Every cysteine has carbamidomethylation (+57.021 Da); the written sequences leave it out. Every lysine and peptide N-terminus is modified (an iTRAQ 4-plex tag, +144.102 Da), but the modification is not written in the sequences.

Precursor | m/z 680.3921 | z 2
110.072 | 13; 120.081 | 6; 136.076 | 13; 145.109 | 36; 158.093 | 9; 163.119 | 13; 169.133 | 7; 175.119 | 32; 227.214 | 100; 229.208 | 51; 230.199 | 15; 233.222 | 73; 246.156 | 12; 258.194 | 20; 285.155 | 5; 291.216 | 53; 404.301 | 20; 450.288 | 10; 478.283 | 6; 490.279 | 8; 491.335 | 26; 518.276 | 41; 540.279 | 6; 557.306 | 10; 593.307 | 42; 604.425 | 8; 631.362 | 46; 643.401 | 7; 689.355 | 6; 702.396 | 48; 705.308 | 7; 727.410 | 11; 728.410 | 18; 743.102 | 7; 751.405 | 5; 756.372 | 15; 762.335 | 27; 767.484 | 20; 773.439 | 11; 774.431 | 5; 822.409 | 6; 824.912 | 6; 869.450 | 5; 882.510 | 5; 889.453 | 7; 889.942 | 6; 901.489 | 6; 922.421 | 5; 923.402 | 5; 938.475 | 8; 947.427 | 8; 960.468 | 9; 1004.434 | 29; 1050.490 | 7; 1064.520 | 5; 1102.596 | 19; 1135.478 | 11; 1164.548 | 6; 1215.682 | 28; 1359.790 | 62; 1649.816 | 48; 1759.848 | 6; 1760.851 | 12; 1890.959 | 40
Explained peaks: {"136.076": "Y immonium", "145.109": "tag ion", "230.199": "a1", "258.194": "b1", "291.216": "y1", "404.301": "y2", "450.288": "a3", "478.283": "b3", "491.335": "y3", "593.307": "b4", "604.425": "y4", "756.372": "b5", "767.484": "y5", "869.450": "b6", "882.510": "y6", "938.475": "b7-H2O", "1102.596": "y8", "1359.790": "p"}
Top hit: LGYDYLSLK
Reliability: secure
PTMs: only the fixed ones
Theoretical neutral mass: 1358.7689 Da
Precursor error: +0.5 ppm
Matched intensity: 32%
Bond coverage: 7 of 8
Neutral mass: 1358.770 Da

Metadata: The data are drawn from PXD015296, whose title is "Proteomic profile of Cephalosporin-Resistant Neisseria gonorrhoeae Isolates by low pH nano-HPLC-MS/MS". Species sampled: Neisseria gonorrhoeae. Sample conditions: material: cells; medium: GC agar; time: 20 h growth; extract: whole-cell lysate, tryptic peptides; itraq channels: reference strain ATCC 49226 (114) and three cephalosporin-resistant clinical isolates (115, 116, 117). Proteolysis was carried out with trypsin. Instrument for these spectra: Q Exactive.